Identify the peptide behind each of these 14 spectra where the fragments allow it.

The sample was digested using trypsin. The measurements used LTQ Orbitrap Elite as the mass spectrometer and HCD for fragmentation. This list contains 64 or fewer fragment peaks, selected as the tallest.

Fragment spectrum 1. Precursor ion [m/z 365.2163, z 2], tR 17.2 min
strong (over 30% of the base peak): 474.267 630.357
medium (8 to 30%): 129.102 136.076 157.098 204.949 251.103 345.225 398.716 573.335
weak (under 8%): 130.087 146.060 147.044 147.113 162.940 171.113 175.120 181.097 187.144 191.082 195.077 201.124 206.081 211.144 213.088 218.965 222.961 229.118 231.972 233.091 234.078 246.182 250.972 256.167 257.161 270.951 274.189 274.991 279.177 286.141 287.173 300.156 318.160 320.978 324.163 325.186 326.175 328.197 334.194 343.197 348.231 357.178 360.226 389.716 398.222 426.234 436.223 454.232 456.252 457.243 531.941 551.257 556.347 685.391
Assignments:
175.120,y1
274.189,y2
345.225,y3
474.267,y4
573.335,y5
287.173,y5++
630.357,y6
157.098,b2
256.167,b3
456.252,b5
257.161,y2-NH3
328.197,y3-NH3
457.243,y4-NH3
129.102,a2
171.113,AV internal
201.124,VE-CO internal
229.118,VE internal
286.141,GVE internal
300.156,VEA internal
357.178,GVEA internal
Putative peptide: VGVEAVR (99%)
Molecular formula: C31H56N10O10
Calculated mass: 728.4181 Da
Explained intensity: 58%

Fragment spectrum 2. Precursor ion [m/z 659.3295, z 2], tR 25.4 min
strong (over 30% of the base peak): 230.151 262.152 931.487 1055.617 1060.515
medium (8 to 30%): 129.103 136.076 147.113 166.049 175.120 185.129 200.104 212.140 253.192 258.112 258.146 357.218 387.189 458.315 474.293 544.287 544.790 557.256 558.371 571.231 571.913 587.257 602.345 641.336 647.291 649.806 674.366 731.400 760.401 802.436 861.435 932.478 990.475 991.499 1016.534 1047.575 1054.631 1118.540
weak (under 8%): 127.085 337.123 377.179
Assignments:
147.113,y1
474.293,y4
674.366,y6
731.400,y7
802.436,y8
931.487,y9
1060.515,y10
258.146,b2
387.189,b3
587.257,b5
129.103,y1-H2O
357.218,y3-H2O
230.151,a2
200.104,AGA internal
258.112,EAG internal
Putative peptide: (cam)-SLEEAGAEVEVK (65%)

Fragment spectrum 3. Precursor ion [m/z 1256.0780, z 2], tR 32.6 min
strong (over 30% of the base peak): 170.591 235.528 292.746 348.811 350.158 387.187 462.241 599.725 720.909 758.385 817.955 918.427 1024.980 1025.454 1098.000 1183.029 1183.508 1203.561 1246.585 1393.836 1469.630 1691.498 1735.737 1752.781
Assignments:
462.241,y3
758.385,y6
918.427,y7
1203.561,y10
1469.630,y12
1735.737,y14
1098.000,y18++
387.187,b4
1752.781,b15
1024.980,b18++
1246.585,precursor-H2O++
Putative peptide: TVDALQFHEEHGEVC(cam)PAQWEK isolated at M+1 (90%)
Molecular formula: C110H160N30O36S
Calculated mass: 2509.1332 Da
Explained intensity: 55%

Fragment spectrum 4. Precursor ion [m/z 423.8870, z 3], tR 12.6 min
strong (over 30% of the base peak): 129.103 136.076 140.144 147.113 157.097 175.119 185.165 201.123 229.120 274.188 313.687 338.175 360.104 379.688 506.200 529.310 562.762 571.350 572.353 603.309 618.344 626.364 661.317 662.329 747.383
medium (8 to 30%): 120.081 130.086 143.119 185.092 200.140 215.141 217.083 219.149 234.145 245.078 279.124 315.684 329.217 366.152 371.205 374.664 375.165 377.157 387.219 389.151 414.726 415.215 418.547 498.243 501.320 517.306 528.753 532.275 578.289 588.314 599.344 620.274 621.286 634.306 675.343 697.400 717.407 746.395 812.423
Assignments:
175.119,y1
529.310,y4
626.364,y5
313.687,y5++
697.400,y6
812.423,y7
528.753,y9++
185.165,a2
Putative peptide: VLDEDAPPEKR isolated at M+1 (99%)
Molecular formula: C54H89N15O20
Calculated mass: 1267.6408 Da
Explained intensity: 17%

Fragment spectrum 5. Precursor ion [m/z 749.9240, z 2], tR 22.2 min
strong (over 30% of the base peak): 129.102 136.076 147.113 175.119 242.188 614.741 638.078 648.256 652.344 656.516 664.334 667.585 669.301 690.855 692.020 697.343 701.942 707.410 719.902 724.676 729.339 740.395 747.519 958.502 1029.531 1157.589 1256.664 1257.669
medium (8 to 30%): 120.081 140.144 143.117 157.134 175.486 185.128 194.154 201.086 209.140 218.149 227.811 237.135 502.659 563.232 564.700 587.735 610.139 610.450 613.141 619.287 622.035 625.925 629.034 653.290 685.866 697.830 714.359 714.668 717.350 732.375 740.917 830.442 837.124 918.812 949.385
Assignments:
175.119,y1
717.350,y6
830.442,y7
958.502,y8
1029.531,y9
1157.589,y10
1256.664,y11
242.188,b2
740.917,precursor-NH3++
1257.669,y11 iso1
Putative peptide: LKVQAQIQGEEVR isolated at M+1 (99%)
Molecular formula: C64H112N20O21
Calculated mass: 1496.8311 Da
Explained intensity: 19%

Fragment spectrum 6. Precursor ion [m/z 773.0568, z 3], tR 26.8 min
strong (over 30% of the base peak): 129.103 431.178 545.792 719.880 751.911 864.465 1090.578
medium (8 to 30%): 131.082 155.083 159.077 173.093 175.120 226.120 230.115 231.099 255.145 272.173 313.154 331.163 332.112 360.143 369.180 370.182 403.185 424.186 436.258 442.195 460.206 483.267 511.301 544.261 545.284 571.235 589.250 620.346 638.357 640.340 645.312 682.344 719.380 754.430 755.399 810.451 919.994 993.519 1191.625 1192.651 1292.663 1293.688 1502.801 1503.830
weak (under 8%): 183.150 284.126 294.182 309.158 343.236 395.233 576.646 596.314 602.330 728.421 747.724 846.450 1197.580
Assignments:
175.120,y1
545.284,y5
682.344,y6
993.519,y9
1090.578,y10
545.792,y10++
1191.625,y11
596.314,y11++
1292.663,y12
1502.801,y14
751.911,y14++
864.465,y17++
159.077,b2
230.115,b3
331.163,b4
460.206,b5
589.250,b6
313.154,b4-H2O
442.195,b5-H2O
571.235,b6-H2O
131.082,a2
155.083,PG internal
173.093,AT internal
226.120,PGA internal
231.099,TE internal
284.126,EPG internal
360.143,TEE internal
431.178,ATEE internal
436.258,PGAPL internal
Putative peptide: SAATEEPGAPLTTPPTLHGNQAR isolated at M+1 (99%)
Molecular formula: C98H158N30O35
Calculated mass: 2315.1506 Da
Explained intensity: 58%

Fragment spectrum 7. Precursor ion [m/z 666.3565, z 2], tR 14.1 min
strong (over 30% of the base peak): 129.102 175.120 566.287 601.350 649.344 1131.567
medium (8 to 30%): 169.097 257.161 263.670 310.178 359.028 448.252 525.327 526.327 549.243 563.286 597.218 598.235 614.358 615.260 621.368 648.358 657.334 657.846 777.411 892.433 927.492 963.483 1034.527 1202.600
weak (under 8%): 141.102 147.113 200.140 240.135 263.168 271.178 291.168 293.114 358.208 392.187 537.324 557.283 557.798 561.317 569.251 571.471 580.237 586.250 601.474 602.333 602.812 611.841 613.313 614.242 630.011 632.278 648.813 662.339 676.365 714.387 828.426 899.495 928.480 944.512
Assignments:
175.120,y1
448.252,y4
563.286,y5
676.365,y6
777.411,y7
892.433,y8
963.483,y9
1131.567,y11
566.287,y11++
1202.600,y12
200.140,b2
557.283,y11-H2O++
657.334,precursor-NH3++
240.135,APA internal
Putative peptide: KAPAADTIDATTR isolated at M+1 (99%)
Molecular formula: C55H95N17O21
Calculated mass: 1329.6888 Da
Explained intensity: 31%

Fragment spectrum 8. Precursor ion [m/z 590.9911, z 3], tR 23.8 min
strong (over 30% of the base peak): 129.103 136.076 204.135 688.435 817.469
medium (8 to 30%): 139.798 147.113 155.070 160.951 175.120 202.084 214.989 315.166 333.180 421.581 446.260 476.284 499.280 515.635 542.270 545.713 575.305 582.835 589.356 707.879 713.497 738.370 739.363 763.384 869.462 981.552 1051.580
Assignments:
175.120,y1
476.284,y4
589.356,y5
688.435,y6
817.469,y7
1051.580,y9
707.879,y12++
763.384,y13-NH3++
136.076,immonium Y
Putative peptide: KVQAEYPHEVITTVR isolated at M+1 (99%)
Molecular formula: C79H128N22O24
Calculated mass: 1768.9472 Da
Explained intensity: 30%

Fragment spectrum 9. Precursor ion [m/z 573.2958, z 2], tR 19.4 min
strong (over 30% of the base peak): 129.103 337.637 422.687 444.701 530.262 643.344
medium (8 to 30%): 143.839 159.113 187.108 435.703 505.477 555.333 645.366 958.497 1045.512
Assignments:
530.262,y5
643.344,y6
958.497,y9
1045.512,y10
187.108,b2
129.103,y1-H2O
159.113,a2
Putative peptide: VSSEVLGDNPK isolated at M+1 (90%)
Molecular formula: C48H81N13O19
Calculated mass: 1143.5772 Da
Explained intensity: 43%

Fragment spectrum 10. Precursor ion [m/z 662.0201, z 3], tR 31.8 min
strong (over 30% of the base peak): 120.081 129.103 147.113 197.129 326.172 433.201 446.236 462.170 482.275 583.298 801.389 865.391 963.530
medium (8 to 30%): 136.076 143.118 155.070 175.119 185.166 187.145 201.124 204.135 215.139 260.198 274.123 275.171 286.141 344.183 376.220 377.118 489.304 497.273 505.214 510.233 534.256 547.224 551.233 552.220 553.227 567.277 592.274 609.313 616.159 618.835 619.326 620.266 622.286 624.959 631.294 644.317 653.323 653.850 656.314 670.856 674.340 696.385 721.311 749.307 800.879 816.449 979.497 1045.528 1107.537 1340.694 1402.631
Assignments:
147.113,y1
204.135,y2
275.171,y3
376.220,y4
489.304,y5
816.449,y8
1045.528,y10
1340.694,y13
670.856,y13++
963.530,y20++
129.103,y1-H2O
497.273,b6-H2O
143.118,a2
Putative peptide: GLTTAAGAPVVDNNNVITAGK isolated at M+1 (90%)
Molecular formula: C84H143N25O30
Calculated mass: 1982.0433 Da
Explained intensity: 19%

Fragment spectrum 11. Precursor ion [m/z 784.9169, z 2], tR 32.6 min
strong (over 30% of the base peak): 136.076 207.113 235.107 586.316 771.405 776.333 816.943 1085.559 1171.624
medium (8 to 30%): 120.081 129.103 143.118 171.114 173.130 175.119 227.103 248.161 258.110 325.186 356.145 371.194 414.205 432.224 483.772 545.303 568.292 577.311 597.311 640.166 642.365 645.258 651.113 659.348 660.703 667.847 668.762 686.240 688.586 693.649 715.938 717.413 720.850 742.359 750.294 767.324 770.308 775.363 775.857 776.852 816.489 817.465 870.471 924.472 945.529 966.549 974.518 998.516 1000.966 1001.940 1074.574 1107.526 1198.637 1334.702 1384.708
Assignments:
175.119,y1
545.303,y4
771.405,y6
870.471,y7
998.516,y8
1085.559,y9
1198.637,y10
1384.708,y12
371.194,b4
Putative peptide: IAGELSQVPEQIQ(deam)R (55%); else IAGELSQVPEQ(deam)IQR (35%)

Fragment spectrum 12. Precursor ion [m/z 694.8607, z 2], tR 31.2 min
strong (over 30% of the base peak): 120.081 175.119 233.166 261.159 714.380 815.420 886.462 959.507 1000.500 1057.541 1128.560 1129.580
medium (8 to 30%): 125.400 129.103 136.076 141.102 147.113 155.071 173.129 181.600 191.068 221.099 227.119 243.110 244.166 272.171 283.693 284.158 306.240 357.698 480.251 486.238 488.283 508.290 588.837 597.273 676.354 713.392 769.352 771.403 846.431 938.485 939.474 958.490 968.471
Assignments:
175.119,y1
488.283,y4
714.380,y6
357.698,y6++
815.420,y7
886.462,y8
1000.500,y9
1057.541,y10
1128.560,y11
261.159,b2
486.238,b5-NH3
233.166,a2
243.110,AGN internal
120.081,immonium F
Putative peptide: LFAGNATPELAQ(deam)R (95%)
Molecular formula: C61H97N17O20
Calculated mass: 1387.7096 Da
Explained intensity: 58%

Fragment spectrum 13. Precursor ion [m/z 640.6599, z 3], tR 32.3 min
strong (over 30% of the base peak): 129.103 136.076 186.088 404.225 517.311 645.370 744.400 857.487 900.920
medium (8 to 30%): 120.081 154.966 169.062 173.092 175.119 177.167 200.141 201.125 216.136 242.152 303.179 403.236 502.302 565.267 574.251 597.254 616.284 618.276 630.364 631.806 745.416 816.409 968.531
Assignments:
175.119,y1
403.236,y3
502.302,y4
630.364,y5
744.400,y6
857.487,y7
186.088,b2
968.531,y8-NH3
169.062,b2-NH3
136.076,immonium Y
Putative peptide: GQIQESQYQLNQVVER isolated at M+1 (90%)
Molecular formula: C81H131N25O29
Calculated mass: 1917.9545 Da
Explained intensity: 36%

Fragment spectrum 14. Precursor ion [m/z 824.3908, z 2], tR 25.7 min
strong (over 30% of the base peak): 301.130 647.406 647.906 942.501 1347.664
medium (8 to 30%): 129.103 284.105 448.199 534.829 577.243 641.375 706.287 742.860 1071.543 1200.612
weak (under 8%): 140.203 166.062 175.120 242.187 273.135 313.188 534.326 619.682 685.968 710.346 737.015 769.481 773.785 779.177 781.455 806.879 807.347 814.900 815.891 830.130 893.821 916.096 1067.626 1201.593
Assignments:
175.120,y1
942.501,y9
1071.543,y10
1347.664,y12
742.860,y13++
301.130,b2
448.199,b3
577.243,b4
706.287,b5
273.135,a2
815.891,precursor-NH3++
Putative peptide: YHFEQ(deam)PTAAVQEAR (90%)
Molecular formula: C73H106N20O24
Calculated mass: 1646.7689 Da
Explained intensity: 40%